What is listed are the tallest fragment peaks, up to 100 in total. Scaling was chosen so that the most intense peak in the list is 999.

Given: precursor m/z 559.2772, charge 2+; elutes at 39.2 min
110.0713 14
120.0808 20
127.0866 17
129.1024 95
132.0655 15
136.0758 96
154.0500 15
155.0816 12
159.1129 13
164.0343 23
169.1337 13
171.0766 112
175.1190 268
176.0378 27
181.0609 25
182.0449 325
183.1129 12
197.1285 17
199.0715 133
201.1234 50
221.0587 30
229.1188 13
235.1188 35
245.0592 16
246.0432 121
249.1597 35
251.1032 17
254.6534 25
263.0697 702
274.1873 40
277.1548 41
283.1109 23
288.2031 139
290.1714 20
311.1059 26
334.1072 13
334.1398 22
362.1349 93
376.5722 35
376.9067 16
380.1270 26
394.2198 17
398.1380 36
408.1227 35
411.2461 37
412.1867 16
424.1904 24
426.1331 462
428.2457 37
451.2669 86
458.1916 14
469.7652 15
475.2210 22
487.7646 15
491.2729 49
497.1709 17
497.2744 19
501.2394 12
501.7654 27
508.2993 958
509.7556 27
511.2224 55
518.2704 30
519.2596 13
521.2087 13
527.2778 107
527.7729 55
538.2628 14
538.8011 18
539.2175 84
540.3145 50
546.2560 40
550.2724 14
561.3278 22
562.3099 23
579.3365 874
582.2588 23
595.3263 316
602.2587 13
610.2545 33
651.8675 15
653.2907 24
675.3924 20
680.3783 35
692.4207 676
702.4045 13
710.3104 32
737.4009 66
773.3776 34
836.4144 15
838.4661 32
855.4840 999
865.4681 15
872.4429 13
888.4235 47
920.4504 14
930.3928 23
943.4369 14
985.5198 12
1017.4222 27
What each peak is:
855.4840: y7
508.2993: y4
579.3365: y5
263.0697: b2
692.4207: y6
426.1331: b3
175.1190: y1
199.0715: b2-CH4SO
527.2778: precursor-CH4SO 2+
136.0758: imm. Y
362.1349: b3-CH4SO
539.2175: b4
511.2224: a4
491.2729: y4-NH3
277.1548: internal-YL
274.1873: y2
546.2560: b5-CH4SO
428.2457: y7 2+
411.2461: y3
398.1380: a3
408.1227: b3-H2O
249.1597: internal-YL-CO
235.1188: internal-PH
610.2545: b5
501.7654: y8 2+
311.1059: internal-M[Oxidation]Y
254.6534: y4 2+
424.1904: internal-M[Oxidation]YL
582.2588: a5
283.1109: internal-M[Oxidation]Y-CO
562.3099: y5-NH3
475.2210: b4-CH4SO
675.3924: y6-NH3
290.1714: y5 2+
394.2198: y3-NH3
245.0592: b2-H2O
469.7652: y8-CH4SO 2+
550.2724: precursor-H2O 2+
943.4369: b8
110.0713: imm. H
521.2087: b4-H2O
ID: DM[Oxidation]YLAPHVR (99%)
Modifications: oxidation on M2
Calculated monoisotopic mass: 1116.5386 Da
Error: +1.1 ppm
Explained intensity: 72%
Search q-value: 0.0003
Precursor neutral mass: 1116.540 Da
Order taken from the database: none

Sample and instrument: Species of origin: Homo sapiens. Sample conditions: extract: HLA-I bound peptides (immunoprecipitation). Enzyme field: none; sample not digested. The measurements used Orbitrap Fusion Lumos as the mass spectrometer and HCD for fragmentation.